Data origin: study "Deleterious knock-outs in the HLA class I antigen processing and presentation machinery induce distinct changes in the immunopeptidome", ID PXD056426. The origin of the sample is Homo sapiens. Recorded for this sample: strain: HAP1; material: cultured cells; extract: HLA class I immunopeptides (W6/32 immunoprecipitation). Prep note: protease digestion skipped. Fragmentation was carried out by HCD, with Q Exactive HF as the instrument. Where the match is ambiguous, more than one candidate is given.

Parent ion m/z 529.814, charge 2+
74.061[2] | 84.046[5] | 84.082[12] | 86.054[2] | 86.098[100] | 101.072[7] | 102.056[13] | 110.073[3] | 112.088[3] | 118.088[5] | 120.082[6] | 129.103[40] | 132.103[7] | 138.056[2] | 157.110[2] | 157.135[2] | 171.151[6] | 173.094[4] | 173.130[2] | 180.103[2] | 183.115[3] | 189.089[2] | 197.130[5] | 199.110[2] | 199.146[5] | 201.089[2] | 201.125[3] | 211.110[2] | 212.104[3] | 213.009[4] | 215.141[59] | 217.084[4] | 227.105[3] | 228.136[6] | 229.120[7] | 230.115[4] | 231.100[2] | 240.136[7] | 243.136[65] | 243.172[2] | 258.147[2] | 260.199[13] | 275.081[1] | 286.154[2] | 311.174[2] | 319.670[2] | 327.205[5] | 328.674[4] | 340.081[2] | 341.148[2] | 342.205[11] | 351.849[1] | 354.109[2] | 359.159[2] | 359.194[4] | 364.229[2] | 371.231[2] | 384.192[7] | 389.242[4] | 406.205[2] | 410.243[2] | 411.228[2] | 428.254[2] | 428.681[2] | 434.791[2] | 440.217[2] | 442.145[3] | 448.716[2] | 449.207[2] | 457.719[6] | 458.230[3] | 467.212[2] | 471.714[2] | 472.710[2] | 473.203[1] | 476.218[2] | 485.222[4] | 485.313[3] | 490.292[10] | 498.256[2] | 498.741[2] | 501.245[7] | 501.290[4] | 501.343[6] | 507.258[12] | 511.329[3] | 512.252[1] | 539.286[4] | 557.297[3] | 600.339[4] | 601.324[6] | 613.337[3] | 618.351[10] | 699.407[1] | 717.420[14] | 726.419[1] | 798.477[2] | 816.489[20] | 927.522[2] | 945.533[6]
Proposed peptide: LEVVQTEKL
Reliability: firm, 99%
Runners-up: none
Modifications: none
Formula: C47H83N11O16
Matched intensity: 68%
Bonds covered: 8 of 8
Protein: Centromere protein F (CENPF, P49454)
Observed mass: 1057.613 Da
Marked peaks: 86.098 immonium L/I, 243.136 b2, 215.141 a2, 816.489 y7, 717.420 y6, 260.199 y2, 102.056 immonium E, 84.082 immonium K-NH3, 342.205 b3, 618.351 y5, 490.292 y4, 229.120 internal EV, 240.136 internal EK-H2O, 132.103 y1, 101.072 immonium Q, 171.151 internal VV-CO, 945.533 y8, 228.136 internal VQ, 601.324 y5-NH3, 84.046 immonium E-H2O, 327.205 internal VVQ, 199.146 internal VV, 600.339 y5-H2O, 359.194 internal TEK, 389.242 y3, 230.115 internal QT, 458.230 internal VQTE, 212.104 internal QT-H2O, 201.125 internal EV-CO, 231.100 internal TE, 74.061 immonium T, 428.254 internal VVQT, 371.231 y3-H2O, 341.148 internal QTE-H2O, 927.522 b8, 258.147 internal EK, 798.477 y7-H2O, 359.159 internal QTE, 243.172 y2-NH3, 211.110 internal EV-H2O, 699.407 y6-H2O